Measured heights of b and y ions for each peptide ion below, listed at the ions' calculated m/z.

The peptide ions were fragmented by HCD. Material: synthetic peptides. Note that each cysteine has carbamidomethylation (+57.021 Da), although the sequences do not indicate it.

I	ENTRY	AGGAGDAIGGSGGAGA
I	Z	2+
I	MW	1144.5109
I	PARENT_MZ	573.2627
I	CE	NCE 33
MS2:
129.066(210) <b2>
147.076(999) <y2>
186.087(250) <b3>
218.114(130) <y3>
257.124(150) <b4>
275.135(80) <y4>
314.146(120) <b5>
332.156(100) <y5>
419.188(70) <y6>
429.173(210) <b6>
476.210(80) <y7>
500.210(320) <b7>
533.231(370) <y8>
613.294(200) <b8>
646.315(80) <y9>
670.315(40) <b9>
717.353(10) <y10>
727.337(40) <b10>
814.369(40) <b11>
871.390(50) <b12>
928.412(160) <b13>
999.449(40) <b14>
1056.470(10) <b15>

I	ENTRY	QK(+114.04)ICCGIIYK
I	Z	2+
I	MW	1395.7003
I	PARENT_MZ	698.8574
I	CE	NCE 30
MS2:
147.113(460) <y1>
310.176(999) <y2>
371.204(100) <b2>
423.260(500) <y3>
484.288(110) <b3>
513.759(30) <y8++>
536.344(30) <y4>
593.366(200) <y5>
634.828(80) <y9++>
644.318(30) <b4>
753.396(310) <y6>
913.427(889) <y7>
974.455(120) <b7>
1026.511(849) <y8>

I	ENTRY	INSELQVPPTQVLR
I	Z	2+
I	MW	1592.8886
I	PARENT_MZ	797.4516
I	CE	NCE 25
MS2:
175.119(20) <y1>
228.134(30) <b2>
288.203(10) <y2>
315.166(20) <b3>
405.745(10) <y7++>
444.209(60) <b4>
557.293(60) <b5>
685.352(60) <b6>
713.430(20) <y6>
784.420(160) <b7>
810.483(999) <y7>
909.552(150) <y8>
1037.610(130) <y9>
1150.694(60) <y10>
1279.737(10) <y11>
1366.769(20) <y12>

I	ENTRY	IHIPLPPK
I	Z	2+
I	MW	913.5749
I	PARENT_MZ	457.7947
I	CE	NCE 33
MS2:
147.113(90) <y1>
244.166(240) <y2>
251.150(739) <b2>
341.218(999) <y3>
364.234(310) <b3>
401.253(110) <y7++>
454.302(30) <y4>
461.287(90) <b4>
551.355(210) <y5>
574.371(130) <b5>
664.439(170) <y6>
801.498(10) <y7>

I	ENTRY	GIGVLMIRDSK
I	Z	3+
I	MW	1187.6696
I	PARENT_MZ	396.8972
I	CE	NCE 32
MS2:
147.113(230) <y1>
171.113(280) <b2>
228.134(60) <b3>
234.145(579) <y2>
349.172(40) <y3>
375.202(70) <y6++>
431.744(300) <y7++>
481.279(40) <y8++>
505.273(150) <y4>
509.789(130) <y9++>
521.789(10) <b10++>
618.357(549) <y5>
749.397(999) <y6>
862.482(809) <y7>

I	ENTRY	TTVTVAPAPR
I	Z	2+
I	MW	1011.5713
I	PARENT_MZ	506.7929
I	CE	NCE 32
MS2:
203.103(390) <b2>
256.153(10) <y5++>
272.172(60) <y2>
302.171(70) <b3>
343.209(20) <y3>
356.211(20) <y7++>
403.219(100) <b4>
440.262(909) <y4>
502.287(20) <b5>
511.299(979) <y5>
610.367(559) <y6>
711.415(999) <y7>
810.483(460) <y8>
911.531(10) <y9>

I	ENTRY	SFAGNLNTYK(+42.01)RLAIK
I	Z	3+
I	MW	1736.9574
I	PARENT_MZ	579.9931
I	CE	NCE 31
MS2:
147.113(70) <y1>
235.108(210) <b2>
260.197(70) <y2>
306.145(30) <b3>
331.234(30) <y3>
444.318(10) <y4>
517.821(20) <y8++>
574.843(60) <y9++>
600.419(30) <y5>
631.385(80) <y10++>
688.406(70) <y11++>
716.917(370) <y12++>
752.436(999) <y13++>
770.525(30) <y6>
825.970(30) <y14++>
933.588(50) <y7>
1034.636(70) <y8>
1148.679(80) <y9>
1261.763(10) <y10>

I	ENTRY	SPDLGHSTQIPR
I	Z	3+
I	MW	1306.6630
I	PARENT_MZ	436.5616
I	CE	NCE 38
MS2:
175.119(200) <y1>
185.092(240) <b2>
272.172(519) <y2>
300.119(70) <b3>
304.145(30) <b6++>
385.256(190) <y3>
413.203(20) <b4>
419.730(210) <y7++>
448.241(120) <y8++>
504.783(70) <y9++>
513.314(270) <y4>
562.296(120) <y10++>
567.283(20) <b11++>
607.283(20) <b6>
610.823(20) <y11++>
614.362(460) <y5>
701.394(999) <y6>
838.453(110) <y7>
895.474(240) <y8>
1008.559(20) <y9>
1123.585(30) <y10>